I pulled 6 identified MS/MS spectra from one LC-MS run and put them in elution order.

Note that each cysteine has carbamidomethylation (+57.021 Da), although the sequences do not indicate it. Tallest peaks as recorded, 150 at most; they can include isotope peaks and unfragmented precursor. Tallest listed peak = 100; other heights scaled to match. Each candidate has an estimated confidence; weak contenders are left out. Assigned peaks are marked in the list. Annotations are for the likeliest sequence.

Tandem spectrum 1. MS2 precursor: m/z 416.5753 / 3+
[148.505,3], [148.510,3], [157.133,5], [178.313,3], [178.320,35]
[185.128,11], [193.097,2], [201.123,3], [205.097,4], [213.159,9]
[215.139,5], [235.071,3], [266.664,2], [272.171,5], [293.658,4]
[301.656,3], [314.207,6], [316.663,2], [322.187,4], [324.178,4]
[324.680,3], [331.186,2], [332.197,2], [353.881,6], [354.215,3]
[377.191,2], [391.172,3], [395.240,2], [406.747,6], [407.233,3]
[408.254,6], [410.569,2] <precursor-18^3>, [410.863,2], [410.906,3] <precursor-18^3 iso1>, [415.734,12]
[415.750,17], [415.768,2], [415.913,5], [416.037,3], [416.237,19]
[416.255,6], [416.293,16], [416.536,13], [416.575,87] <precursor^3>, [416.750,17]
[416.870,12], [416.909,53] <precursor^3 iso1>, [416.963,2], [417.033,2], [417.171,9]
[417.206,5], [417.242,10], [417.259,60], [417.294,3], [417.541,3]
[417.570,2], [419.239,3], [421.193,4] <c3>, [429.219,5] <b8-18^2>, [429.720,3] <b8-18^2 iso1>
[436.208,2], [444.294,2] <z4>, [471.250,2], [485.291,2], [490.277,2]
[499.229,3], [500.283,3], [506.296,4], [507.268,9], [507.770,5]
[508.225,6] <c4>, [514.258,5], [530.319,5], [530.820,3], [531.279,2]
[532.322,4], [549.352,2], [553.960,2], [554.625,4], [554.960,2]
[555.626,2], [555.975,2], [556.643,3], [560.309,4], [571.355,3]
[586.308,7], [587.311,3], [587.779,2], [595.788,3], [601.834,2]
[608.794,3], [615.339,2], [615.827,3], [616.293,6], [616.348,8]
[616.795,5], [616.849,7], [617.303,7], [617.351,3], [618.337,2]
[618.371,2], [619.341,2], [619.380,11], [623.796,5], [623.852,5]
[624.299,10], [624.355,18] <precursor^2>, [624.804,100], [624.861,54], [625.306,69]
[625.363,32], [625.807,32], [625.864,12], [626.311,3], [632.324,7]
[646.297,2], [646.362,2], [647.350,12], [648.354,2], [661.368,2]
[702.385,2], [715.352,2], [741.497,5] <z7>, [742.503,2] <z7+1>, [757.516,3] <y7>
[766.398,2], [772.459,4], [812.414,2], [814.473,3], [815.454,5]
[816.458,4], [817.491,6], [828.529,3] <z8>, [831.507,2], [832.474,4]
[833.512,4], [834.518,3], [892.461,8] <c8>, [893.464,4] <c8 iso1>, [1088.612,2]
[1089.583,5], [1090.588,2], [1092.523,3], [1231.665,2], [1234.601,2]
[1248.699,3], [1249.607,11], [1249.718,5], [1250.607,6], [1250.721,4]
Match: HEHSALLSLLK [fairly high, 90%]
Chemical formula: C56H94N16O16
Intensity explained: 18%

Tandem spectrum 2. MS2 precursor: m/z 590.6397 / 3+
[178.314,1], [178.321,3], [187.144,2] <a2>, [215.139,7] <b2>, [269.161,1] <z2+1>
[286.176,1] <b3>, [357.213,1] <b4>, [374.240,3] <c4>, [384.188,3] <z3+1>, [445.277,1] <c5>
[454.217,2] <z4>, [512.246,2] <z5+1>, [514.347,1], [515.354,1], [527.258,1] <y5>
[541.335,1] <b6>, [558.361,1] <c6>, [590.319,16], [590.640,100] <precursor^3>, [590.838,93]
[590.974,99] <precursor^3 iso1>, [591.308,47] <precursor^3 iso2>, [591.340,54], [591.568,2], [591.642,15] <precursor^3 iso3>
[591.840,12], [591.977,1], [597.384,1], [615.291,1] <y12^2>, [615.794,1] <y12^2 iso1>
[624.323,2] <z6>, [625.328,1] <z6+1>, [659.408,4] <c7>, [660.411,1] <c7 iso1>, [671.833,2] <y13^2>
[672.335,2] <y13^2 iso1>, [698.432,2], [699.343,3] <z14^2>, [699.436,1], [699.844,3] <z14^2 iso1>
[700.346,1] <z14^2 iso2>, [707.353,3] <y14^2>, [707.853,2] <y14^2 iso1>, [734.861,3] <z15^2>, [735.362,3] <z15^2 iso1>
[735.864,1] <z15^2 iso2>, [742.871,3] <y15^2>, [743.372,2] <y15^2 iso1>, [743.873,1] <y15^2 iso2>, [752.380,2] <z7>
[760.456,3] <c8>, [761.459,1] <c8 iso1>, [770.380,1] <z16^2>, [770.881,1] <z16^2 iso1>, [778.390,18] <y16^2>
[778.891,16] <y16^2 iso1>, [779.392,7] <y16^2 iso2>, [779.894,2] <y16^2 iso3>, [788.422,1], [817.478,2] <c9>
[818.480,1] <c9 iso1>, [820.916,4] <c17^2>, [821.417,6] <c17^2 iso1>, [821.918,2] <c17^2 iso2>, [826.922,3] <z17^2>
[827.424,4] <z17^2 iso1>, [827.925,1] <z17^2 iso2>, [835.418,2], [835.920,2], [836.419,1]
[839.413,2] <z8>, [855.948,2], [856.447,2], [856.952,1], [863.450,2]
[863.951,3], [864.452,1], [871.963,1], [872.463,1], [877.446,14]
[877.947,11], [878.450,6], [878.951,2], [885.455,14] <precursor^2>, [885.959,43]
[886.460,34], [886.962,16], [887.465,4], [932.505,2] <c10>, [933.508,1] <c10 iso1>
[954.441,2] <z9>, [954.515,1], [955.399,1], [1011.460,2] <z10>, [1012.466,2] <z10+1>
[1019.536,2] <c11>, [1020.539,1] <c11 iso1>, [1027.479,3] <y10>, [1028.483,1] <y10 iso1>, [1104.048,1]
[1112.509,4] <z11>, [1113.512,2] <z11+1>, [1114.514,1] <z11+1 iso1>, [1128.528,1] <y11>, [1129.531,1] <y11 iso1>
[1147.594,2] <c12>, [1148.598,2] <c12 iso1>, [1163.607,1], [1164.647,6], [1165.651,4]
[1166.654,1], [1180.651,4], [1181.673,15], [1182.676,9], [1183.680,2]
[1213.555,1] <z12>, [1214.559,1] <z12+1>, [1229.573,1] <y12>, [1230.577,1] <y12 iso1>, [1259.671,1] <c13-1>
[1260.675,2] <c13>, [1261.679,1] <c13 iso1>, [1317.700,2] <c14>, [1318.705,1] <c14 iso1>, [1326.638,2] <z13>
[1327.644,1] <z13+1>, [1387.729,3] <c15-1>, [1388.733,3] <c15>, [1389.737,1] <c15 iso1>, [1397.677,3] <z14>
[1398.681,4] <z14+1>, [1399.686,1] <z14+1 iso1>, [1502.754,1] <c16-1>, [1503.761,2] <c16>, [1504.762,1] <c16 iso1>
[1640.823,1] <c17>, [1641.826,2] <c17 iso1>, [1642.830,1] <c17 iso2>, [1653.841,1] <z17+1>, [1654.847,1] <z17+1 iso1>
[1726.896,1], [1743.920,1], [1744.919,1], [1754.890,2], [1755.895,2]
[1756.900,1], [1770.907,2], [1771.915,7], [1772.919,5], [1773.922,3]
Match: TLAAAITTGDSQLGADHK [high, 99%]
Chemical formula: C74H124N22O28
Intensity explained: 54%

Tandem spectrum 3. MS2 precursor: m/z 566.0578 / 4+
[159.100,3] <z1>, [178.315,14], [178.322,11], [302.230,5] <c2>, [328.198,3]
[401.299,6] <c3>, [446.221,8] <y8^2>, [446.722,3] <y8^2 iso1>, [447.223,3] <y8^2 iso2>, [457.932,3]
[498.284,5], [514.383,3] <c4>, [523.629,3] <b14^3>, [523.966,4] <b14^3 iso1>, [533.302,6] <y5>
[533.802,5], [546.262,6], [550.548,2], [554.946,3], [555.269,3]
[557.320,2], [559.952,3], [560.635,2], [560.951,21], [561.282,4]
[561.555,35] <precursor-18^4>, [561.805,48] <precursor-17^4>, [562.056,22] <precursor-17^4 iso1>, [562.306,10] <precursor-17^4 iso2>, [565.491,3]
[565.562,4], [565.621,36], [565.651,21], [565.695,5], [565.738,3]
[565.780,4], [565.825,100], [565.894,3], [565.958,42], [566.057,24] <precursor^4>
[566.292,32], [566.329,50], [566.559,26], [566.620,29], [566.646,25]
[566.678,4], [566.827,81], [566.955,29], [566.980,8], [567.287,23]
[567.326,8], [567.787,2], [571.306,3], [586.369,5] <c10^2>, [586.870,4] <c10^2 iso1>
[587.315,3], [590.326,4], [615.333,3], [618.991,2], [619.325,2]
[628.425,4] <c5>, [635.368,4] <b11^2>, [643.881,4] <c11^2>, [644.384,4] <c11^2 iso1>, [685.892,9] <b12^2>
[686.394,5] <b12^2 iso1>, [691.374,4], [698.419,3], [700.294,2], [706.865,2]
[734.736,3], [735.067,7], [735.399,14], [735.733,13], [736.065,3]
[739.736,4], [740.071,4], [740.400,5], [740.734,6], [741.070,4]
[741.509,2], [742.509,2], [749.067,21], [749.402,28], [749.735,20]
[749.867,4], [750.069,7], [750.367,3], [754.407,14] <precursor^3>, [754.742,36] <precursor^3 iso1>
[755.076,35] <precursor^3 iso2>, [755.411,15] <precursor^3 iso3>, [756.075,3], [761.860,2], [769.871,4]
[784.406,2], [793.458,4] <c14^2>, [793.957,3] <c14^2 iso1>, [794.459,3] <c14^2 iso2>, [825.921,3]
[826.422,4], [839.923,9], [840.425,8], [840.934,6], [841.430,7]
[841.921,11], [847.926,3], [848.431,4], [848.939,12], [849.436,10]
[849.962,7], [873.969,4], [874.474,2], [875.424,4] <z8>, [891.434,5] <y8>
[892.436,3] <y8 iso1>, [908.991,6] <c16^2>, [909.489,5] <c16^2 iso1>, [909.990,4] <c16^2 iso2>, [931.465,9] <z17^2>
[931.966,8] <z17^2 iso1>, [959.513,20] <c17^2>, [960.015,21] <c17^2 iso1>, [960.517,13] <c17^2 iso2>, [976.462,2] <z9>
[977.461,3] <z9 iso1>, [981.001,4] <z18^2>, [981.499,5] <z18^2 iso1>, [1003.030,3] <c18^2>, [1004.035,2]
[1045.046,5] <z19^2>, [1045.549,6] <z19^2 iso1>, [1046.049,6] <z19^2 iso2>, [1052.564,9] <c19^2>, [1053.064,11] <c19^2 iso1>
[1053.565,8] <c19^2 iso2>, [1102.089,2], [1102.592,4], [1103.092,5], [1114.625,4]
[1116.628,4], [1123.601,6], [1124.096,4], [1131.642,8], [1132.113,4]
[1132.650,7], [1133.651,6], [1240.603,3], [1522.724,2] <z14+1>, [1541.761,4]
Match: RKVLNIFPSVDTPTCATSVR [high, 99%]
Chemical formula: C98H165N29O30S
Intensity explained: 34%

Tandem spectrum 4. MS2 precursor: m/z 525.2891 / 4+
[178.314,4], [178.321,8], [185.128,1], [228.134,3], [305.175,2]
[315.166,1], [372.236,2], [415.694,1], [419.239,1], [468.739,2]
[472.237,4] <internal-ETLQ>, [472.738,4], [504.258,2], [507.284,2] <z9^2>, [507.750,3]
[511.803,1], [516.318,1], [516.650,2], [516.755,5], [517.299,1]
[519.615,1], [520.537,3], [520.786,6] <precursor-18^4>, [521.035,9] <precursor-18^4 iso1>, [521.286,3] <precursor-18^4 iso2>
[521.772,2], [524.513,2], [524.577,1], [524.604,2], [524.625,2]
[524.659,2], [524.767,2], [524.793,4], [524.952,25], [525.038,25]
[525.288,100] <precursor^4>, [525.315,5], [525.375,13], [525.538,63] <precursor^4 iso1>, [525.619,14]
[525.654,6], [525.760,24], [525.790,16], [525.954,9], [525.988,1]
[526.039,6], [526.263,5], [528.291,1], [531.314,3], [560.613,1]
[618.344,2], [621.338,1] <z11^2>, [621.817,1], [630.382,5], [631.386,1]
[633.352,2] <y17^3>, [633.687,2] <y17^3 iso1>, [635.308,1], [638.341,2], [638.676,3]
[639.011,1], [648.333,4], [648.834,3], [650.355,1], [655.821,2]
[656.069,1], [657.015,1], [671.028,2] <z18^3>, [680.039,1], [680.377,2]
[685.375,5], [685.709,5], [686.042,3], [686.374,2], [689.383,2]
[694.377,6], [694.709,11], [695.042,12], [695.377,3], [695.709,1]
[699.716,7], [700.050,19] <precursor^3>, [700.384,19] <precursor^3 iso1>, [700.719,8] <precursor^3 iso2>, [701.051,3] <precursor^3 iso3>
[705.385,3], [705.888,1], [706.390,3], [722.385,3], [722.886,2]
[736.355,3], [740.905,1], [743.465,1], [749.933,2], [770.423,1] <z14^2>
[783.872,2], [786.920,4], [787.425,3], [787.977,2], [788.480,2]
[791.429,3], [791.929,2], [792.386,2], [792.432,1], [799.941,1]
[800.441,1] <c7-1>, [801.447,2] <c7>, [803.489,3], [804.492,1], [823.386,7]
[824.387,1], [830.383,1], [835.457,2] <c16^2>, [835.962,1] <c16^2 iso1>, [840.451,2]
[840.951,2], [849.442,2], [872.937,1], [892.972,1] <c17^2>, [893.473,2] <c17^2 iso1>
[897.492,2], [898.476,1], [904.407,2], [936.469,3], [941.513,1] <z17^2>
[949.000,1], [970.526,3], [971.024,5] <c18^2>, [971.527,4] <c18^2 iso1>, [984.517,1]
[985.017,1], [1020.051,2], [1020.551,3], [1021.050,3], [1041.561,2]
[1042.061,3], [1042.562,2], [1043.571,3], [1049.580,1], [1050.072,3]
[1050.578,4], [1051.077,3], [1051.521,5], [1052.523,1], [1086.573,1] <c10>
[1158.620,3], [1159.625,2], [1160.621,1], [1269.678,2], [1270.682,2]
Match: AETLQQIGLDKLGLDGDRR [high, 98%]
Chemical formula: C88H152N28O31
Intensity explained: 38%

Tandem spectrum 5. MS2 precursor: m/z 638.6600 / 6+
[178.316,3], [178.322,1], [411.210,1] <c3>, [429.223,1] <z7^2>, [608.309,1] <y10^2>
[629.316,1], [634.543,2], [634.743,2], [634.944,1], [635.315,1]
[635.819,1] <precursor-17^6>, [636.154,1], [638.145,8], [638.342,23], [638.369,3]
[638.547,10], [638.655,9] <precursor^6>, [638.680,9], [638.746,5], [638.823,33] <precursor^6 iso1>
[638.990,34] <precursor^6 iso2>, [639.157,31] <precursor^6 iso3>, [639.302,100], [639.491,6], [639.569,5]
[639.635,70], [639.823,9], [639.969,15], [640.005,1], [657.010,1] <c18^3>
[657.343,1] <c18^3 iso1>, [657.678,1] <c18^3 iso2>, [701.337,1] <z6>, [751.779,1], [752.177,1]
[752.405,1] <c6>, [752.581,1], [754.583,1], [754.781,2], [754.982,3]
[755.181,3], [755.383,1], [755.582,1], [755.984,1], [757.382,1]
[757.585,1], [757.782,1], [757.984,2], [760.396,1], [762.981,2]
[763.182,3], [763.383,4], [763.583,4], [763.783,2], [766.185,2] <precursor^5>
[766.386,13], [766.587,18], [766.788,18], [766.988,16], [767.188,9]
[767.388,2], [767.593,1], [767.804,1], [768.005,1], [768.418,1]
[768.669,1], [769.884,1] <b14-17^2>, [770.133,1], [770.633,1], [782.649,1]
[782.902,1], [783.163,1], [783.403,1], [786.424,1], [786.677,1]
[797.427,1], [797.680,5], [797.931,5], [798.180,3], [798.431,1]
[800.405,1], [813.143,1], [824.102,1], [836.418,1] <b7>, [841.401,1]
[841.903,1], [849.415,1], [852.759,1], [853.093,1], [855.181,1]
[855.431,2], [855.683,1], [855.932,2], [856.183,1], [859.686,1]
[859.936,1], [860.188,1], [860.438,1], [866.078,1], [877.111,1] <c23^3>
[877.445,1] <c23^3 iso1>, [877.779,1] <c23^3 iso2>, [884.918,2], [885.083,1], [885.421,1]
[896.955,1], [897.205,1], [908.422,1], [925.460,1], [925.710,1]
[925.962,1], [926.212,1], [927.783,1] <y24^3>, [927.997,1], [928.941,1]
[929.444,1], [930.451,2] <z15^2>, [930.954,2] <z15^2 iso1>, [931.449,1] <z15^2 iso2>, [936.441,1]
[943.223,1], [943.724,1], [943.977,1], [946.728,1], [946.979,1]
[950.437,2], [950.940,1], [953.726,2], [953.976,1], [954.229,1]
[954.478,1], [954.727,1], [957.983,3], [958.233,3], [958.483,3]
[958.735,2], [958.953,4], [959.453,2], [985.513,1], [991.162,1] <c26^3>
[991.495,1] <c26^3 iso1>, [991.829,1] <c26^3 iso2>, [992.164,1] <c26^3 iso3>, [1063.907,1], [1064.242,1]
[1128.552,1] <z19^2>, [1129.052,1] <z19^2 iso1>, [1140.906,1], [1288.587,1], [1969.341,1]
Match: QQHLDLTPLLGSDHIPADKPQFCQVDRNPPFDK [fairly high, 90%]
Chemical formula: C169H260N48O52S
Intensity explained: 22%

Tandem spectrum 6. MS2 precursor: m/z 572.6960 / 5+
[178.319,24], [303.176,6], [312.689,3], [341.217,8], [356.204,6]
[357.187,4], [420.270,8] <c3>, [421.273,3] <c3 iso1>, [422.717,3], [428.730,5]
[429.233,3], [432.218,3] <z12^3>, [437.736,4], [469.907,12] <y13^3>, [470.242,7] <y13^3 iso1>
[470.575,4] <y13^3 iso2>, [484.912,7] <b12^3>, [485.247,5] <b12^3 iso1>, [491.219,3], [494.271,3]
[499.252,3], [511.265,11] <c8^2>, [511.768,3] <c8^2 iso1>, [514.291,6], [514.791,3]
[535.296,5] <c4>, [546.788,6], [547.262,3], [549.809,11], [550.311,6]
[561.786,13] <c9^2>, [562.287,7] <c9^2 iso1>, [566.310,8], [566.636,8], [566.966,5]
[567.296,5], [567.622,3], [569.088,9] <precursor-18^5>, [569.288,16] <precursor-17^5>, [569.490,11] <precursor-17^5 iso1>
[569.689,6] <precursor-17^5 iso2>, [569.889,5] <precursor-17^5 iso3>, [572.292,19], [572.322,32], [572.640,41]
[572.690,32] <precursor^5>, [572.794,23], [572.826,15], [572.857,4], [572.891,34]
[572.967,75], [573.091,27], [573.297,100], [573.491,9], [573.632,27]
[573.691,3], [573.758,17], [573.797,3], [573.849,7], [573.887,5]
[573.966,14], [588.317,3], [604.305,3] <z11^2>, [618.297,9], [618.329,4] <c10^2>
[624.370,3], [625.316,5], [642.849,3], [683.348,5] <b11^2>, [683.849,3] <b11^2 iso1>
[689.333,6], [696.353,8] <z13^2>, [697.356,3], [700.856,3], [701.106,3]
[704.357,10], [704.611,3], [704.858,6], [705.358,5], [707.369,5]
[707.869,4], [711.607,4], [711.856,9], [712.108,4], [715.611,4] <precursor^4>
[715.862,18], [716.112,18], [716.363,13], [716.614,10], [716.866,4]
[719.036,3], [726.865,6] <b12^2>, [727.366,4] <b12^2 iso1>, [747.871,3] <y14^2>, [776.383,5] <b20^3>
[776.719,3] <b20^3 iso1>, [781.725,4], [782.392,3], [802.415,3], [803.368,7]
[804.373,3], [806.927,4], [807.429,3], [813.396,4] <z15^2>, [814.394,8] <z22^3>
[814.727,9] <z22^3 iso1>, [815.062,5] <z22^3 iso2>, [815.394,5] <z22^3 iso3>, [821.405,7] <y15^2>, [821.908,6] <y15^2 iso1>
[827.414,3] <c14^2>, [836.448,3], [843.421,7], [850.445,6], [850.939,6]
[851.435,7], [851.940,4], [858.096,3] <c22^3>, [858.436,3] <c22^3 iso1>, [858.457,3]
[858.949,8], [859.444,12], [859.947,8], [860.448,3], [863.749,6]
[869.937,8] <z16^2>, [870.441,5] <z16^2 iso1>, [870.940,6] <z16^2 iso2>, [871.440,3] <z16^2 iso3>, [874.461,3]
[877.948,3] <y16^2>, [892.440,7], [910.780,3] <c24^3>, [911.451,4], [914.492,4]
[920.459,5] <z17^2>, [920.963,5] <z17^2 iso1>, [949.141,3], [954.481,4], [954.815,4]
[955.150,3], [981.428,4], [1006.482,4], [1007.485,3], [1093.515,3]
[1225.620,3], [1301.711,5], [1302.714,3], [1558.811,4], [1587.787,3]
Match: RVFDDGKWTLFSPSEVPDLHDLTGK [fairly high, 90%]
Chemical formula: C130H195N33O40
Intensity explained: 25%
Another precursor seems to contribute: LSVPQVSYFADSLYK, charge 3, m/z 572.97; its peaks: b6 624.37, y5 625.32, y7 843.42, b8 874.46, y8 1006.48, y9 1093.52

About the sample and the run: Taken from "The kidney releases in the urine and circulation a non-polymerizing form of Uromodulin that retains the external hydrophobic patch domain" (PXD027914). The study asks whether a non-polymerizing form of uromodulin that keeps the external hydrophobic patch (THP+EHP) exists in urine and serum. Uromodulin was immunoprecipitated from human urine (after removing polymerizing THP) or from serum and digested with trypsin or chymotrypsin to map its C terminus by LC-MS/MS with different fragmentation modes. Sample details: organism: Homo sapiens; method: Orbitrap Fusion Lumos, trypsin digest, EThcD. The peptides result from digestion with trypsin. Fragmentation by EThcD.